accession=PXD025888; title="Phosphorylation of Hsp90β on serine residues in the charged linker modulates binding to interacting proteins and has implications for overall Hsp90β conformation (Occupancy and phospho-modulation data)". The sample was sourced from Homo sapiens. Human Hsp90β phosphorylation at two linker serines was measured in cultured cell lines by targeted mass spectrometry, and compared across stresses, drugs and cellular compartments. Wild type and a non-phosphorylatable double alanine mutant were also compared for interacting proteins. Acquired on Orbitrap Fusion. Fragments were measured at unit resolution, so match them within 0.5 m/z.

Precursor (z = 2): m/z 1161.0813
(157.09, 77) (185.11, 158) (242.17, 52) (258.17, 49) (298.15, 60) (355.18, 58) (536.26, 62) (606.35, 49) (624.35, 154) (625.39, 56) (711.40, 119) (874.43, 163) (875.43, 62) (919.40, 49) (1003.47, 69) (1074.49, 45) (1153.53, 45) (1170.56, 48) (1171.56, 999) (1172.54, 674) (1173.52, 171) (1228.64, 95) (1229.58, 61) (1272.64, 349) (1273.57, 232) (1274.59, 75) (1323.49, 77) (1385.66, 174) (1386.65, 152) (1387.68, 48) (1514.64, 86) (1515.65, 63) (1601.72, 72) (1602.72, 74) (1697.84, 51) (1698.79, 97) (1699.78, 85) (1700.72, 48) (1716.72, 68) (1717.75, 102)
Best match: AILGSYDSELTPAEYSPQLTR[+10.0083]
Estimated confidence: 99%
Alternatives: none
Modifications: a heavy SILAC label on R21; Chemical formula: C96[13C]6H159N21[15N]4O36; Precursor error: +0.8 ppm; From protein: Mitotic spindle assembly checkpoint protein MAD1 (MAD1L1, Q9Y6D9); Species: Homo sapiens; Residues the ladder does not order: A1-L3, S5-Y6, P17-R21
Fragment assignments: y5 at 624.35 | y6 at 711.40 | y7 at 874.43 | y8 at 1003.47 | y9 at 1074.49 | y10 at 1171.56 | y11 at 1272.64 | y12 at 1385.66 | y13 at 1514.64 | y14 at 1601.72 | y15 at 1716.72 | b3 at 298.15 | b4 at 355.18 | b16 at 1697.84 | y5-H2O at 606.35 | y10-H2O at 1153.53 | y15-H2O at 1698.79 | b9-NH3 at 919.40 | a2 at 157.09 | y1 or b2 at 185.11 | y5 M+1 at 625.39 | y7 M+1 at 875.43 | y10 M+1 at 1172.54 | y11 M+1 at 1273.57 | y12 M+1 at 1386.65 | y13 M+1 at 1515.65 | y14 M+1 at 1602.72